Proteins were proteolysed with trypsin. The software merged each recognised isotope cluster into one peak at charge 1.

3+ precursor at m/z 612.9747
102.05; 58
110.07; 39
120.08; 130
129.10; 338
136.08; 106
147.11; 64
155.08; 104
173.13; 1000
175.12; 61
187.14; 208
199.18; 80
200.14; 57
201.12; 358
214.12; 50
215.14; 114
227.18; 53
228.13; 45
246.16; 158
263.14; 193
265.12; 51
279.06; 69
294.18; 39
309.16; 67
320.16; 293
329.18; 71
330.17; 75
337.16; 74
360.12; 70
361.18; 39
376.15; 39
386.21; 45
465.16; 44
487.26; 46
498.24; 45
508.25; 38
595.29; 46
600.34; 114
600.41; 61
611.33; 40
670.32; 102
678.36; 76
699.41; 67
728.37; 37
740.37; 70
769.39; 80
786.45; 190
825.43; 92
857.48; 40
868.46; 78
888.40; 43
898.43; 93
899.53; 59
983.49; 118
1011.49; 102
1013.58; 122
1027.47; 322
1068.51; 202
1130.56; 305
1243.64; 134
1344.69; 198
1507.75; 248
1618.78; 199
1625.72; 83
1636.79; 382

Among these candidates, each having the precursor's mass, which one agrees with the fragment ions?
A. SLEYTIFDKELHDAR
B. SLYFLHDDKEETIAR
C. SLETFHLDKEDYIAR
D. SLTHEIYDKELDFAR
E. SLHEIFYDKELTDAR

A: SLEYTIFDKELHDAR.

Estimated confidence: 99%
Assigned peaks: 102.05 (imm. E), 110.07 (imm. H), 120.08 (imm. F), 136.08 (imm. Y), 173.13 (a2), 175.12 (y1), 187.14 (int. TI-CO), 201.12 (b2), 215.14 (int. TI), 246.16 (y2), 265.12 (int. YT), 330.17 (b3), 361.18 (y3), 498.24 (y4), 611.33 (y5), 740.37 (y6), 868.46 (y7), 983.49 (y8), 1130.56 (y9), 1243.64 (y10), 1344.69 (y11), 1507.75 (y12), 1618.78 (y13-H2O), 1636.79 (y13)